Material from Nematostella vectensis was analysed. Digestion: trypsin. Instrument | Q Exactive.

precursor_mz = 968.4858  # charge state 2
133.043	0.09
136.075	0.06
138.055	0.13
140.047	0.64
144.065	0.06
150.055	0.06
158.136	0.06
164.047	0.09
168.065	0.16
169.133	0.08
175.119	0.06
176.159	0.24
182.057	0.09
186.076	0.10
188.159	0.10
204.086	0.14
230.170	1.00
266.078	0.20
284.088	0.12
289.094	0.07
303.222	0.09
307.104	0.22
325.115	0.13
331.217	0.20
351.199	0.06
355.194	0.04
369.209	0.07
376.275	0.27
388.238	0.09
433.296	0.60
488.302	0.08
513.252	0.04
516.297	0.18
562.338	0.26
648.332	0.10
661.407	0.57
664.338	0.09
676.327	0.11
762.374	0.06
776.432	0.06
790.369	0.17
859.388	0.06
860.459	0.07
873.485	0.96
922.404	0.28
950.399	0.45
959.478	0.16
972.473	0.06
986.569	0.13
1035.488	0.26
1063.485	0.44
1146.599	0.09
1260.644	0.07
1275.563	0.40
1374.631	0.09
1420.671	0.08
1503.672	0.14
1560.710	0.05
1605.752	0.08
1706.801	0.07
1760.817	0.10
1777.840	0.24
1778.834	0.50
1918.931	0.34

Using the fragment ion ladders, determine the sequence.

A precursor at m/z 968.4858 with charge 2+ means a neutral mass of 1934.957 Da.

Take water plus a proton (19.018) as the start and read the y series from the C-terminus:
y1 376.275: +357.257 = K(+229.16)
y2 433.296: +57.021 = G
y3 562.338: +129.042 = E
y4 661.407: +99.069 = V
y5 776.432: +115.025 = D
y6 873.485: +97.053 = P
y7 986.569: +113.084 = L/I
y8 1146.599: +160.030 = C(+57.02)
y9 1260.644: +114.045 = N
y10 1420.671: +160.027 = C(+57.02)
y12 1605.752: +185.081 = a gap (could be A + N, or G + Q, in either order)
Last y ion to whole peptide (MH+): 330.21 = T with the terminal +229.16

Reading from the N-terminal end, the b series starts at a proton (1.007):
b1 331.217: +330.210 = T with the terminal +229.16
b2 388.238: +57.021 = G
b3 516.297: +128.059 = Q
b4 676.327: +160.030 = C(+57.02)
b5 790.369: +114.042 = N
b6 950.399: +160.030 = C(+57.02)
b7 1063.485: +113.086 = L/I
b9 1275.563: +212.078 = a gap (could be D + P, in either order)
b10 1374.631: +99.068 = V
b11 1503.672: +129.041 = E
Final b -> MH+ less water: 414.28 = a gap (could be G + K(+229.16), in either order)

The peptide assignment is (+229.16)-TGQC(+57.02)NC(+57.02)LPDVEGK(+229.16), for which the calculated mass is 1934.960 Da. Note that the steps do not separate L from I.

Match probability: 0.99
Marked peaks: 133.043 C(cam) immonium, 230.170 tag ion, 289.094 QC(+57.02) internal, 303.222 a(1), 331.217 b(1), 376.275 y(1), 388.238 b(2), 433.296 y(2), 488.302 a(3), 516.297 b(3), 562.338 y(3), 648.332 a(4), 661.407 y(4), 676.327 b(4), 762.374 a(5), 776.432 y(5), 790.369 b(5), 873.485 y(6), 922.404 a(6), 950.399 b(6), 959.478 p-H2O^2+, 986.569 y(7), 1035.488 a(7), 1063.485 b(7), 1146.599 y(8), 1260.644 y(9), 1275.563 b(9), 1374.631 b(10), 1420.671 y(10), 1503.672 b(11), 1605.752 y(12)